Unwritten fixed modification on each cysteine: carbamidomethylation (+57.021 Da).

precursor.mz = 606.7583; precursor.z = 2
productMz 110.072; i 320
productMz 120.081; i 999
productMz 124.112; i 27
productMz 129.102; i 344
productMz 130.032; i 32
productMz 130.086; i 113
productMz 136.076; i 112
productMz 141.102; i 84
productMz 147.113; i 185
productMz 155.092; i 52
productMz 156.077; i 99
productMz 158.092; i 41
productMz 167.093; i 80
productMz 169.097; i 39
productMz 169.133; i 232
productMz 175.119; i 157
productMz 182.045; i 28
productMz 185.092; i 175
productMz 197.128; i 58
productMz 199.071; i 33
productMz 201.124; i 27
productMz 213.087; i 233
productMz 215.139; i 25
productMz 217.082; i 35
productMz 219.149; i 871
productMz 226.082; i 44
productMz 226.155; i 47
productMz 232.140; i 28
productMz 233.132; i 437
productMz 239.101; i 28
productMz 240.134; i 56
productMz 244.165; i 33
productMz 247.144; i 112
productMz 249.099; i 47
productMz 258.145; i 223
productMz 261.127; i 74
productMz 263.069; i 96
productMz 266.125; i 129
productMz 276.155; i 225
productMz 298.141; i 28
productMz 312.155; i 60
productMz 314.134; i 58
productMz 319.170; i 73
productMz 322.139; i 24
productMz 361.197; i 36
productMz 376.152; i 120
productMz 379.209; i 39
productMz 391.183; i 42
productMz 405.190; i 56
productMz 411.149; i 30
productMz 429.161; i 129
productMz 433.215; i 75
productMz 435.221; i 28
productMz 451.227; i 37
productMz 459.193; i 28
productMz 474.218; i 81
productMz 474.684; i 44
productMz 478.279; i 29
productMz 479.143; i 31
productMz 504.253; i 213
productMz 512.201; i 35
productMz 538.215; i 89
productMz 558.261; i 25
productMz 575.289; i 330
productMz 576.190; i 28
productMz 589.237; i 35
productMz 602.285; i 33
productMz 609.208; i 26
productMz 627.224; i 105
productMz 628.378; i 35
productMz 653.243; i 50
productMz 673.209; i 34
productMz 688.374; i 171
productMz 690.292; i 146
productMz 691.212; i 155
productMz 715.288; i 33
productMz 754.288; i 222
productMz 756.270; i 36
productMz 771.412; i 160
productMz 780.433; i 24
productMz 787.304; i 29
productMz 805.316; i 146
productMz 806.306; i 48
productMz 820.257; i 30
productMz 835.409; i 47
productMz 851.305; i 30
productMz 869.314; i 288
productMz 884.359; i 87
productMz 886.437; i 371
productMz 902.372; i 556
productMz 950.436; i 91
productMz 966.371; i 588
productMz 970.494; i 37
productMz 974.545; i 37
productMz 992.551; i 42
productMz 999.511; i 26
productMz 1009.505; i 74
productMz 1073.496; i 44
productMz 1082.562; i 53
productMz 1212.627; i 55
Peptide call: FVPDTDM[Oxidation]DEK (almost certain)
Mass error: +0.4 ppm; Bonds covered: 8 of 9; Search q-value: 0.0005; Measured neutral mass: 1211.502 Da; Order taken from the database: F1-V2
Labelled peaks: immonium F 120.08 | y1-H2O 129.10 | y1-NH3 130.09 | y1 147.11 | a2 219.15 | b2 247.14 | y2-H2O 258.15 | y2 276.16 | internal VPD 312.16 | internal PDT 314.13 | y3 391.18 | internal PDTD 429.16 | y4-CH4SO 474.22 | y8-H2O^2 474.68 | internal DTDM[Oxidation] 479.14 | y4 538.22 | y5 653.24 | y6-CH4SO 690.29 | y6 754.29 | y7-CH4SO 805.32 | y7-H2O 851.31 | y7 869.31 | y8-CH4SO 902.37 | y8 966.37

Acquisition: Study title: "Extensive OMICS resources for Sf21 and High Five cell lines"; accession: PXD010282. Species in the dataset: Spodoptera frugiperda and Trichoplusia ni. Proteolytic enzyme: trypsin. These are deconvoluted peaks, so an ion of higher charge, the precursor included, can appear at its 1+ m/z.